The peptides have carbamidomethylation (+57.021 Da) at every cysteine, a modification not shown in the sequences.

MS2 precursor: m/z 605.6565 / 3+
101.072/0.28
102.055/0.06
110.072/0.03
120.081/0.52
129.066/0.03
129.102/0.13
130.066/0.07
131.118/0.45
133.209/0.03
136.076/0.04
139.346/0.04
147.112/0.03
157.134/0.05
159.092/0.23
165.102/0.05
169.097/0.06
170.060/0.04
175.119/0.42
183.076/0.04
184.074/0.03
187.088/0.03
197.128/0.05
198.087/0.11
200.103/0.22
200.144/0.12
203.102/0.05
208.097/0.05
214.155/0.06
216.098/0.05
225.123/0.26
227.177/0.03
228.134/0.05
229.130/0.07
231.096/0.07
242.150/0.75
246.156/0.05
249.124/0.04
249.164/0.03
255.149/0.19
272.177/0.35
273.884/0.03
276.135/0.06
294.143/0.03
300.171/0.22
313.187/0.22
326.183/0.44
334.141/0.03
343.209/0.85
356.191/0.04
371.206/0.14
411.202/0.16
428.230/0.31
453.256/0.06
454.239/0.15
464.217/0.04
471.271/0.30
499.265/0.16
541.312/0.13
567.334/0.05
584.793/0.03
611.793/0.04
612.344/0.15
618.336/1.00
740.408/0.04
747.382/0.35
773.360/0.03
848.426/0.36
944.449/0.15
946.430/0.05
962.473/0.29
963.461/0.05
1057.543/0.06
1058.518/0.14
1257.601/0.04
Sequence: IQWLAQLNTEFQPAR [99%]
Calculated monoisotopic mass: 1813.9475 Da; Error: +0.1 ppm; Bonds covered: 13 of 14; Protein match: Pyruvate kinase (ace-8, Q7RVA8); Precursor neutral mass: 1813.948 Da; Order not fixed by the main ion series: I1-Q2
Peak identities: immonium Q 101.072, immonium E 102.055, immonium F 120.081, immonium W 159.092, PA internal 169.097, y1 175.119, NT-H2O internal 198.087, AQ internal 200.103, TE-CO internal 203.102, a2 214.155, NT internal 216.098, b2-NH3 225.123, LN internal 228.134, y2-NH3 229.130, TE internal 231.096, b2 242.150, y2 246.156, WL-CO internal 272.177, FQ internal 276.135, WL internal 300.171, LAQ internal 313.187, y3-NH3 326.183, y3 343.209, QLN internal 356.191, WLA internal 371.206, b3-NH3 411.202, b3 428.230, y4-H2O 453.256, y4-NH3 454.239, y4 471.271, QWLA internal 499.265, b4 541.312, b5 612.344, y5 618.336, b6 740.408, y6 747.382, y7 848.426, y8-H2O 944.449, y8 962.473, y9-H2O 1057.543, y9-NH3 1058.518

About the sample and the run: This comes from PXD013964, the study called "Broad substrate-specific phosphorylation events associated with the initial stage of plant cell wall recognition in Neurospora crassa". The sample was obtained from Neurospora crassa. The sample: strain: FGSC 2489; genotype: wild type; medium: Vogel's salts, pre-grown on 2% sucrose; treatment: D-galacturonic acid + L-rhamnose; dose: 1 mM each; time: 2 minute. The protein sample was treated with trypsin for digestion. Mass spectrometer: Q Exactive.